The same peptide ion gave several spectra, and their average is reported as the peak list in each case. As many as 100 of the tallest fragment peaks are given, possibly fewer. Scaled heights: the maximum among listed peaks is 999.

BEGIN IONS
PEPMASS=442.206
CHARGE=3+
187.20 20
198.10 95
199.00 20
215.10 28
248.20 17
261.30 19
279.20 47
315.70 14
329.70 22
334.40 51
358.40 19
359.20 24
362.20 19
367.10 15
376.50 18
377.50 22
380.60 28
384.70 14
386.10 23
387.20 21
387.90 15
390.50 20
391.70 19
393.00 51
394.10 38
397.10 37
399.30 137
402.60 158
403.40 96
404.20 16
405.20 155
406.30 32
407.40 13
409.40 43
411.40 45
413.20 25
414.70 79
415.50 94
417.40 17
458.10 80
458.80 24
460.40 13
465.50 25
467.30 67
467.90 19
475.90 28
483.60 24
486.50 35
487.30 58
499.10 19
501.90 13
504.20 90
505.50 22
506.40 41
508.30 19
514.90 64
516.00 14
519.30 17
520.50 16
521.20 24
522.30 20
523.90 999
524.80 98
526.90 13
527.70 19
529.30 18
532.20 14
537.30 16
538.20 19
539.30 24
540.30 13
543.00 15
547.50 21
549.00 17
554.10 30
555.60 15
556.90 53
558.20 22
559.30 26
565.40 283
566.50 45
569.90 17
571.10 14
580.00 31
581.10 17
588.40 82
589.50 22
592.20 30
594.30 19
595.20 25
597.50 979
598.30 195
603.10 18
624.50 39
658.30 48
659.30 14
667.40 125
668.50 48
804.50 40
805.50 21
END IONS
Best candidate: MM(+15.99)LEHYQQTK
Confidence: likely
Other contenders: M(+15.99)MLEHYQQTK (unlikely)
Species: Escherichia coli
Fragment assignments (top candidate): [(279.20, "b2"), (402.60, "y6++ or b6-H2O++"), (504.20, "y4"), (521.20, "b4"), (523.90, "y8++"), (588.40, "y9-H2O++"), (597.50, "y9++"), (658.30, "b5"), (659.30, "b5 iso1"), (667.40, "y5"), (668.50, "y5 iso1"), (804.50, "y6"), (805.50, "y6 iso1")]

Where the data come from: In terms of species, the sample is from Escherichia coli. Frag. method: CID. Fragment tolerance: 0.5 m/z.